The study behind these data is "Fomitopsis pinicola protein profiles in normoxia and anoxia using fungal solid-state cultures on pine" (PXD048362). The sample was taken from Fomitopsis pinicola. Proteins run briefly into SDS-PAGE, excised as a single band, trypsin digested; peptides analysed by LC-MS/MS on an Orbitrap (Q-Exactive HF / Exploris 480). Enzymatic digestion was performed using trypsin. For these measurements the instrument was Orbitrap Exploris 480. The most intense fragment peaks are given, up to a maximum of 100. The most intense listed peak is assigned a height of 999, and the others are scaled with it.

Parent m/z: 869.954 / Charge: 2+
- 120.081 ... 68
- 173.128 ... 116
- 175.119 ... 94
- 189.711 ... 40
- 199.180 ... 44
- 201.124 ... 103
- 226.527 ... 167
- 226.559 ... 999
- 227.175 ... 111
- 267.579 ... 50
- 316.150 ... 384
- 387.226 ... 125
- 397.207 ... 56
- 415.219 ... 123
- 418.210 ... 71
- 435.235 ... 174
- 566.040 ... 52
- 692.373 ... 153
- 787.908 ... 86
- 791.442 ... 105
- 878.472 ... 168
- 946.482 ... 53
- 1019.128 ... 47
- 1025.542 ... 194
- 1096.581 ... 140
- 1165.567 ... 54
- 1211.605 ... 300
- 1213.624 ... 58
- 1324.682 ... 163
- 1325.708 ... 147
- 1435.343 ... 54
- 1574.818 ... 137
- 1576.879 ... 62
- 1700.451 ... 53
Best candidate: SLDVIDAFSVGTVPYR [high, 99%]
Mods: none
Elemental formula: C79H123N19O25
Calculated monoisotopic mass: 1737.8938 Da
Backbone bonds with an ion: 11 of 15
Precursor neutral mass: 1737.893 Da
Order not fixed by the main ion series: S1-L2, G11-V13, P14-Y15
Peak annotations: immonium F = 120.08, a2 = 173.13, y1 = 175.12, b2 = 201.12, b3 = 316.15, a4 = 387.23, b4-H2O = 397.21, b4 = 415.22, y3-NH3 = 418.21, y3 = 435.24, y6 = 692.37, y7 = 791.44, y8 = 878.47, y9 = 1025.54, y10 = 1096.58, y11 = 1211.61, y12 = 1324.68